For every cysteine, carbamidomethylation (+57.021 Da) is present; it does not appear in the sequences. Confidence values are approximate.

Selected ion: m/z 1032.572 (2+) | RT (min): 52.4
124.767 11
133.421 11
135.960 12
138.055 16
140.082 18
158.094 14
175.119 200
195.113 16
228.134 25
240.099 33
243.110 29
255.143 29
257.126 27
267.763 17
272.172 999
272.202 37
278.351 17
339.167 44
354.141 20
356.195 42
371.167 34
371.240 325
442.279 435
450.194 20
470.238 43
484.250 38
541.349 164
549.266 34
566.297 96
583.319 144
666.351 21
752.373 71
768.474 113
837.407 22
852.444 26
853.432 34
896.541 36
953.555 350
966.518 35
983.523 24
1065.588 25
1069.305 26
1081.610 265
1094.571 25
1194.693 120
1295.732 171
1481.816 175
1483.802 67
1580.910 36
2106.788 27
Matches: {"LNQQVWTLQGQNLVAVPR": "99%"}
Modifications: none
Formula: C92H150N28O26
Monoisotopic mass: 2063.1276 Da
Cleavages seen: 15 of 17
Protein: Interleukin-36 gamma (IL36G, Q9NZH8)
Residues: 30-47
Protein's organism: Homo sapiens
Measured neutral mass: 2063.129 Da
Fragment matches: 158.094 [y1-NH3+], 175.119 [y1+], 228.134 [b2+], 243.110 [int. NQ], 255.143 [y2-NH3+], 257.126 [int. QQ], 272.172 [y2+], 339.167 [b3-NH3+], 356.195 [b3+], 371.167 [int. NQQ], 371.240 [y3+], 442.279 [y4+], 470.238 [int. NQQV], 484.250 [b4+], 541.349 [y5+], 566.297 [b5-NH3+], 583.319 [b5+], 752.373 [b6-NH3+], 768.474 [y7+], 852.444 [b7-H2O+], 853.432 [b7-NH3+], 896.541 [y8+], 953.555 [y9+], 966.518 [b8-NH3+], 983.523 [b8+], 1081.610 [y10+], 1094.571 [b9-NH3+], 1194.693 [y11+], 1295.732 [y12+], 1481.816 [y13+], 1580.910 [y14+]

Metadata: Sample: Homo sapiens. The spectra were recorded with HCD fragmentation.